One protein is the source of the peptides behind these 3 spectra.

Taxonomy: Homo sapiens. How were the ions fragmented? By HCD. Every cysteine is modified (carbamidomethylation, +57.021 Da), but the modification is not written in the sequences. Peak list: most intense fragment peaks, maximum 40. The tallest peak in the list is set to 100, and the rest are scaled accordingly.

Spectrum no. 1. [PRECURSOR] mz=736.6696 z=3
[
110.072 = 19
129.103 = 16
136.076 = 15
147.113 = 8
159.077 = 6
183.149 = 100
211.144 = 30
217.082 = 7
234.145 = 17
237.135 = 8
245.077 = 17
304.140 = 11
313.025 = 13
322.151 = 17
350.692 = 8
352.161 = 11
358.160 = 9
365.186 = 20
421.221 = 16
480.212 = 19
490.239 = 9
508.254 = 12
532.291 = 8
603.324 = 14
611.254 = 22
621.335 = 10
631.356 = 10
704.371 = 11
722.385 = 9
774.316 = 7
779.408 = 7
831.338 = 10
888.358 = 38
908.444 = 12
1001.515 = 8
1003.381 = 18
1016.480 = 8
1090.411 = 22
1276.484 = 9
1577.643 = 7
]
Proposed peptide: PLPSHVSLTGESDGGYMDMSK
Match confidence: 99%
Fragment annotation: 183.149 -> a2; 888.358 -> y8; 211.144 -> b2; 611.254 -> y5; 1090.411 -> y10; 365.186 -> y3; 110.072 -> immonium H; 480.212 -> y4; 1003.381 -> y9; 322.151 -> int. PSH; 234.145 -> y2; 129.103 -> y1-H2O; 421.221 -> int. PSHV; 136.076 -> immonium Y; 508.254 -> int. PSHVS; 304.140 -> int. PSH-H2O; 831.338 -> y7; 621.335 -> int. PSHVSL; 631.356 -> b6; 1276.484 -> y12; 147.113 -> y1; 532.291 -> b5; 237.135 -> int. HV; 350.692 -> b7-H2O++; 1577.643 -> y15; 774.316 -> y6; 217.082 -> int. ES; 159.077 -> int. TG

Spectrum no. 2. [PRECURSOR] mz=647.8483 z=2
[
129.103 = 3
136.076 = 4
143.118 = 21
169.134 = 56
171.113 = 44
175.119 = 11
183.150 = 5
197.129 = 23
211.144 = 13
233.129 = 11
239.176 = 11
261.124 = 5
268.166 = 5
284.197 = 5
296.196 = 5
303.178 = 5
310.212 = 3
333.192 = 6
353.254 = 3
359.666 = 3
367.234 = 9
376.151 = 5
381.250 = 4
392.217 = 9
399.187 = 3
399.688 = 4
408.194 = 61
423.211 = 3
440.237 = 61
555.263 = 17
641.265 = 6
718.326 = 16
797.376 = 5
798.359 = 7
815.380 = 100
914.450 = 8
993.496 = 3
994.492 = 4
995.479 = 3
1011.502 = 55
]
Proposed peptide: VALPVPYDHQR
Match confidence: 99%
Fragment annotation: 815.380 -> y6; 408.194 -> y6++; 440.237 -> y3; 169.134 -> int. PV-CO; 1011.502 -> y8; 171.113 -> b2; 197.129 -> int. PV; 143.118 -> a2; 555.263 -> y4; 718.326 -> y5; 211.144 -> int. LP; 175.119 -> y1; 233.129 -> int. PY-CO; 914.450 -> y7; 798.359 -> y6-NH3; 641.265 -> int. PYDHQ; 284.197 -> b3; 183.150 -> int. LP-CO; 376.151 -> int. PYD; 303.178 -> y2; 797.376 -> y6-H2O; 261.124 -> int. PY; 136.076 -> immonium Y; 381.250 -> b4; 993.496 -> y8-H2O; 353.254 -> a4; 423.211 -> y3-NH3; 310.212 -> int. LPV; 399.187 -> y6-H2O++; 359.666 -> y5++

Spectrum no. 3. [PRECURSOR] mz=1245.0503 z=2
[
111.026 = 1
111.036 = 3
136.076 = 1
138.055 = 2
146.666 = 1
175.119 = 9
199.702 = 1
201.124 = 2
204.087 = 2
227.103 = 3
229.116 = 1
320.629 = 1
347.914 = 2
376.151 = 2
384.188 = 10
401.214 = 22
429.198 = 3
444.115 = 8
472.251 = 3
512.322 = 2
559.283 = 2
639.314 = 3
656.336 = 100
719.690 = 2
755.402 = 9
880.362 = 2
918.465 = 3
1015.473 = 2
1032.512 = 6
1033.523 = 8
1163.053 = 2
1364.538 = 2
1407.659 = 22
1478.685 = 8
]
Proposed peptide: ADIESSNYMAPYDNYVPSAPER
Match confidence: 99%
Fragment annotation: 656.336 -> y6; 1407.659 -> y12; 401.214 -> y3; 384.188 -> y3-NH3; 175.119 -> y1; 755.402 -> y7; 1478.685 -> y13; 1033.523 -> y9 M+1; 1032.512 -> y9; 227.103 -> int. PE; 472.251 -> y4; 429.198 -> b4; 918.465 -> y8; 639.314 -> y6-NH3; 1015.473 -> y9-NH3; 559.283 -> y5; 376.151 -> int. PYD; 880.362 -> b8; 201.124 -> int. DI-CO; 136.076 -> immonium Y; 229.116 -> int. DI

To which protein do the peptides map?
Platelet-derived growth factor receptor beta (PDGFRB, P09619).

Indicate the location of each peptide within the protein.
VALPVPYDHQR (167-177), PLPSHVSLTGESDGGYMDMSK (725-745), ADIESSNYMAPYDNYVPSAPER (764-785).

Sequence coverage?
5% coverage, from 54 of 1106 residues.